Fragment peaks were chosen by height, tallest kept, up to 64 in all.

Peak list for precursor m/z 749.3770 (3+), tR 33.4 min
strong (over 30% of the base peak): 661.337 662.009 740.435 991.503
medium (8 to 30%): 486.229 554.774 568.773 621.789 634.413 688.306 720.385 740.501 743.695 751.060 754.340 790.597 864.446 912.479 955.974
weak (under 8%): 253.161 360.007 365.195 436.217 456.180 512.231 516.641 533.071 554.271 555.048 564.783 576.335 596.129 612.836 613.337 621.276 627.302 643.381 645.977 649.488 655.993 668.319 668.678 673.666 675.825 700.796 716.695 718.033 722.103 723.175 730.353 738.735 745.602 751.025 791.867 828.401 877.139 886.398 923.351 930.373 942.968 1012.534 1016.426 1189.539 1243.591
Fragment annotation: y5 643.381, y6 +P 740.435, y8 +GD 912.479, y11++ +LAQ 612.836, y17++ 942.968, y18++ +P 991.503, y18+++ 661.337, p-NH3+++ 743.695, y11++ isotope 613.337
Peptide matches:
- TYPASHDLHLAQGDPNQLLR (0.80)
- another sequence or form (0.20)

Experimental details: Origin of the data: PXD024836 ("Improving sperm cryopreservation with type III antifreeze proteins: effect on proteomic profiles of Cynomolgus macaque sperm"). Sample details: organism: Macaca fascicularis; material: sperm. Cleaved with trypsin. The peptides were measured on timsTOF Pro.